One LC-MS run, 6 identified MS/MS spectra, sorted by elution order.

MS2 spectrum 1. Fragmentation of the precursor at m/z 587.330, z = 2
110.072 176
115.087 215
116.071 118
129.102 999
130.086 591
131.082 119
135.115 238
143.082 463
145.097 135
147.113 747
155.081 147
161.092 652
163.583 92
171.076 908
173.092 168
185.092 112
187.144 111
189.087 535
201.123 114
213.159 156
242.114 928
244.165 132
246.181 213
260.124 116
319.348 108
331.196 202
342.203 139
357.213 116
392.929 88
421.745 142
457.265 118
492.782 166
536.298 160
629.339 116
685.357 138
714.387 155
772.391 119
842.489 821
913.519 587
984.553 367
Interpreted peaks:
147.113  y1 +K
331.196  y3 +PS
842.489  y8
421.745  y8(2+)
913.519  y9 +A
457.265  y9(2+)
984.553  y10 +A
492.782  y10(2+)
536.298  y11(2+) +S
189.087  b2 +TS
260.124  b3 +A
714.387  b8
129.102  y1-H2O
130.086  y1-NH3
171.076  b2-H2O
242.114  b3-H2O
161.092  a2
115.087  internal AA-CO
143.082  internal AA
185.092  internal PS
Potential peptides:
#1 TSAAGGLRQPSK isolated at M+1 (prob. 90%)
Modifications: none
Elemental formula: C48H85N17O17
Cleavages seen: 7 of 11
Protein: Rho GTPase-activating protein 27 (Arhgap27, A2AB59)

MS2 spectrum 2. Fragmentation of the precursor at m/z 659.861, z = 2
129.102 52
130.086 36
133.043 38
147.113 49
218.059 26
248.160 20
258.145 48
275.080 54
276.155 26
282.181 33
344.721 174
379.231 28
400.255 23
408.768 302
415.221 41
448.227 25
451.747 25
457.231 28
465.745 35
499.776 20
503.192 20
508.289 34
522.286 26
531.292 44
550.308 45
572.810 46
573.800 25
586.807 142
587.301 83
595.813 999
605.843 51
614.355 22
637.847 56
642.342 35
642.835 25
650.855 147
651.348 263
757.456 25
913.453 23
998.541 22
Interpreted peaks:
147.113  y1 +K
276.155  y2 +E
408.768  y6(2+)
218.059  b2 +C(+57.02)G
275.080  b3 +G
503.192  b5 +ID
415.221  b7(2+) +K(+42.05)R
465.745  b8(2+) +T
522.286  b9(2+) +I
586.807  b10(2+) +E
129.102  y1-H2O
130.086  y1-NH3
258.145  y2-H2O
400.255  y6-NH3(2+)
913.453  b8-NH3
457.231  b8-NH3(2+)
133.043  a1
650.855  parent-H2O(2+)
651.348  parent-NH3(2+)
Potential peptides:
#1 C(+57.02)GGIDK(+42.05)RTIEK (prob. 85%)
Modifications: carbamidomethylation on C1 and trimethylation on K6
Elemental formula: C55H99N17O18S
Cleavages seen: 7 of 10

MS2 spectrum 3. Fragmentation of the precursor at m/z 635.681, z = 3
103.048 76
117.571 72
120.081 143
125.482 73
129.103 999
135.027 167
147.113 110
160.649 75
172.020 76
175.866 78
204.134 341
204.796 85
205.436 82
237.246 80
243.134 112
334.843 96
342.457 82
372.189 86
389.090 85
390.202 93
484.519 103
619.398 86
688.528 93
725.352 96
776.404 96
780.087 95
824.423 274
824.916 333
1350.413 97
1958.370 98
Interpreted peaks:
147.113  y1 +K
204.134  y2 +G
824.423  y15(2+)
129.103  b2(2+) +KK
120.081  imm. F
Potential peptides:
#1 KKPVEQRDFIGVDSTGK isolated at M+1 (prob. 90%)
Modifications: none
Elemental formula: C83H138N24O27
Cleavages seen: 3 of 16
Protein: Translation initiation factor eIF2B subunit gamma (Eif2b3, B1AUN2)

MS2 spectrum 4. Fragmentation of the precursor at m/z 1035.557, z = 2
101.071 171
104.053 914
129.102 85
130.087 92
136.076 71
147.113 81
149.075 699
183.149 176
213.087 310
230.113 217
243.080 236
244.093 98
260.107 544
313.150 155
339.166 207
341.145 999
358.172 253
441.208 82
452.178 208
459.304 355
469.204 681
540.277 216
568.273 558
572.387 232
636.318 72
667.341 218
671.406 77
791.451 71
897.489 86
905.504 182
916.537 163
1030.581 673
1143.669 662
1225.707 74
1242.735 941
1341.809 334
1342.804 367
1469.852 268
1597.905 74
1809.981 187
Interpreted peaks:
147.113  y1 +K
459.304  y4 +RGV
572.387  y5 +I
916.537  y8 +C(+57.02)AI
1030.581  y9 +N
1143.669  y10 +I
1242.735  y11 +V
1341.809  y12 +V
671.406  y12(2+)
1469.852  y13 +Q
1597.905  y14 +Q
1809.981  y16 +PD
905.504  y16(2+)
260.107  b2 +MQ
129.102  y1-H2O
130.087  y1-NH3
1225.707  y11-NH3
243.080  b2-NH3
213.087  internal PD
244.093  internal DQ
341.145  internal QPD
469.204  internal QPDQ
568.273  internal PDQQV
667.341  internal PDQQVV
101.071  imm. Q
104.053  imm. M
1342.804  y12 13C
Potential peptides:
#1 MQPDQQVVINC(+57.02)AIIRGVK isolated at M+1 (prob. 99%)
Modifications: carbamidomethylation on C11
Elemental formula: C88H153N27O26S2
Cleavages seen: 11 of 17
Protein: Vasodilator-stimulated phosphoprotein (Vasp, P70460)

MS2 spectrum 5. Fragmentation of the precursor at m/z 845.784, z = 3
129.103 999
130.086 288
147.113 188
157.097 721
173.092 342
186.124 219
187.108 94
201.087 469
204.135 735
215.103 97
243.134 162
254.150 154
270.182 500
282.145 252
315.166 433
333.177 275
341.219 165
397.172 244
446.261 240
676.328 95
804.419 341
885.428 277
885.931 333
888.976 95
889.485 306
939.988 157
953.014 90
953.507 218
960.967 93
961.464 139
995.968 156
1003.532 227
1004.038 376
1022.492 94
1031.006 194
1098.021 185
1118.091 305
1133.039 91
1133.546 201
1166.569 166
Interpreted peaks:
147.113  y1 +K
804.419  y7
888.976  y16(2+)
953.014  y17(2+) +Q
1003.532  y18(2+) +T
201.087  b2 +EA
129.103  y1-H2O
130.086  y1-NH3
282.145  b3-H2O
397.172  b4-H2O
173.092  a2
889.485  y16(2+) 13C
953.507  y17(2+) 13C
1004.038  y18(2+) 13C
Potential peptides:
#1 EAVDLTQTAFVVIARDTRPSSEK isolated at M+2 (prob. 90%)
Modifications: none
Elemental formula: C109H181N31O38
Cleavages seen: 6 of 22
Protein: Phosphoacetylglucosamine mutase (Pgm3, Q9CYR6)

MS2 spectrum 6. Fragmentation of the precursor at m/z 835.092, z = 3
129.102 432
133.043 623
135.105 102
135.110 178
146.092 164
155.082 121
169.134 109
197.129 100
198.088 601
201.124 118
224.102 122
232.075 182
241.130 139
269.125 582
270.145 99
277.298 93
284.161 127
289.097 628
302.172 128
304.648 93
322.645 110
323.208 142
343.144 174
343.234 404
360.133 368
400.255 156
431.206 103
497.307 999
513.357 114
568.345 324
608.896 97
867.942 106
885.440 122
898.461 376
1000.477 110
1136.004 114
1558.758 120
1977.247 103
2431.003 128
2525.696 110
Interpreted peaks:
343.234  y3 +PVK
400.255  y4 +G
497.307  y5 +P
568.345  y6 +A
1000.477  y10
289.097  b3 +AGC(+57.02)
360.133  b4 +A
129.102  y1-H2O
284.161  internal TSL-H2O
302.172  internal TSL
133.043  imm. C(cam)
Potential peptides:
#1 AGC(+57.02)AVTSLLASELTKDDAMAPGPVK isolated at M+1 (prob. 90%)
Modifications: carbamidomethylation on C3
Elemental formula: C106H180N28O37S2
Cleavages seen: 7 of 24
Protein: Protein diaphanous homolog 1 (Diaph1, O08808)

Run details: The sample material stems from Mus musculus. Recorded for this sample: fraction: SAX fraction pH 11. The peptides result from digestion with trypsin. Note that fragmentation was by HCD.